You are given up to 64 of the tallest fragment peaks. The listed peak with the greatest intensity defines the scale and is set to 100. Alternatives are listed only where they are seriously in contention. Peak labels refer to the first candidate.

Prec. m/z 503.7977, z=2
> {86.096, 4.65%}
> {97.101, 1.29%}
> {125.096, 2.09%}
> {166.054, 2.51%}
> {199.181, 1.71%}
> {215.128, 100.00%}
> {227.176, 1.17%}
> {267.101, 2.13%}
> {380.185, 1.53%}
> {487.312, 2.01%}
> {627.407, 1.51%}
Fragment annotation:
  86.10 L/I immonium
  166.05 y1
  199.18 a2
  227.18 b2
  267.10 y2
  380.19 y3
  627.41 b6
Best candidate: LLSSLLLTM(ox) - 0.90
PTMs: oxidation on M9; Molecular formula: C45H83N9O14S; Calculated mass: 1005.5780 Da; Error: +2.8 ppm; Cleavages seen: 4 of 8; Source protein: Anaphase-promoting complex subunit 7 (ANAPC7, Q9UJX3); Position in protein: 21-29; Precursor neutral mass: 1005.581 Da

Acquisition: Source organism: Homo sapiens. Sample conditions: run type: fraction series; strain: SK-N-MC expressing HLA-A*02:01; material: cells; health: Ewing sarcoma; treatment: untreated; extract: HLA class I peptides (bb7.2 immunoprecipitation); fraction: 7. Protease: none. Run on Orbitrap Fusion.